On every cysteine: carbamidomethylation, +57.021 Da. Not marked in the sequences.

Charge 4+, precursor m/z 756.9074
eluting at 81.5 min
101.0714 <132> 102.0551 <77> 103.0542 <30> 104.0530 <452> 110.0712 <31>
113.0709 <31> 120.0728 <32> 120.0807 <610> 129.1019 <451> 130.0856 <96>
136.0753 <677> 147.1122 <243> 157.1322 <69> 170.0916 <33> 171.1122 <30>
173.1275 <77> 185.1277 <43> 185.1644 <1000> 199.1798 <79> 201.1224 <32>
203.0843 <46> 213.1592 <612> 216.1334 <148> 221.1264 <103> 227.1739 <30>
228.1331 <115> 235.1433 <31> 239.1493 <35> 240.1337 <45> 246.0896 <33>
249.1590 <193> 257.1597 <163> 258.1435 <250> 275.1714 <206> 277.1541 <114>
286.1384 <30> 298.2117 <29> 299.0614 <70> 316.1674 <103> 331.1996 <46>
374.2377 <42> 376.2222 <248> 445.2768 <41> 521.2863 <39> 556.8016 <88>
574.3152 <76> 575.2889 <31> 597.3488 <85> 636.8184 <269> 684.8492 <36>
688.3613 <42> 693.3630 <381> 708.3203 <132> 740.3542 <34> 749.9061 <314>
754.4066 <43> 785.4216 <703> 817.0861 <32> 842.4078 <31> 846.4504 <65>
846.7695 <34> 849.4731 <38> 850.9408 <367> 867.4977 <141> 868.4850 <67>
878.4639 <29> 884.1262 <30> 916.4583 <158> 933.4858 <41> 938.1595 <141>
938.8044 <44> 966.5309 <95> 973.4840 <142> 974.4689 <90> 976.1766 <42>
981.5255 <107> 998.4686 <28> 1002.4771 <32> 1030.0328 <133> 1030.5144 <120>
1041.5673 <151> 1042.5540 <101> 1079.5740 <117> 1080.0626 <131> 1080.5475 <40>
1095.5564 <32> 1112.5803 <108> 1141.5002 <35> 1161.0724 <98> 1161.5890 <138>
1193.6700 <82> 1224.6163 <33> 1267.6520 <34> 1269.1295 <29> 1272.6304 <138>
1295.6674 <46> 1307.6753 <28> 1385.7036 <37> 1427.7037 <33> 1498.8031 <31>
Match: VLYLSKYVLNMMALLCAPVRDEAVQK [0.99]
Monoisotopic mass: 3023.6010 Da
Mass error: -0.2 ppm
Species: Homo sapiens
Precursor neutral mass: 3023.600 Da
Identified fragments:
immonium Q 101.0714
immonium E 102.0551
immonium M 104.0530
y1-H2O 129.1019
y1-NH3 130.0856
immonium Y 136.0753
y1 147.1122
internal AL-CO 157.1322
internal AV 171.1122
internal LS-CO 173.1275
internal AL 185.1277
a2 185.1644
internal LL-CO 199.1798
internal LS 201.1224
internal MA 203.0843
b2 213.1592
internal SK 216.1334
internal LL 227.1739
internal LN 228.1331
internal NM 246.0896
internal LY-CO 249.1590
y2-H2O 257.1597
y2-NH3 258.1435
y2 275.1714
internal LY 277.1541
internal ALL 298.2117
internal MAL 316.1674
y3 374.2377
b3 376.2222
y4 445.2768
y9^2+ 521.2863
y10^2+ 556.8016
y5 574.3152
b10^2+ 597.3488
y11^2+ 636.8184
y12-NH3^2+ 684.8492
y12^2+ 693.3630
y13^2+ 749.9061
y14^2+ 785.4216
y21^3+ 817.0861
b7-H2O 849.4731
y15^2+ 850.9408
b7 867.4977
b15-NH3^2+ 868.4850
y16^2+ 916.4583
y24^3+ 938.1595
y17^2+ 973.4840
y18^2+ 1030.0328
y9 1041.5673
y19^2+ 1079.5740
y20^2+ 1161.0724
b10 1193.6700
y11 1272.6304
y12 1385.7036
y13 1498.8031

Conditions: Species: Homo sapiens. Recorded for this sample: material: ejaculated spermatozoa. Enzyme: trypsin. Fragmentation was done with HCD.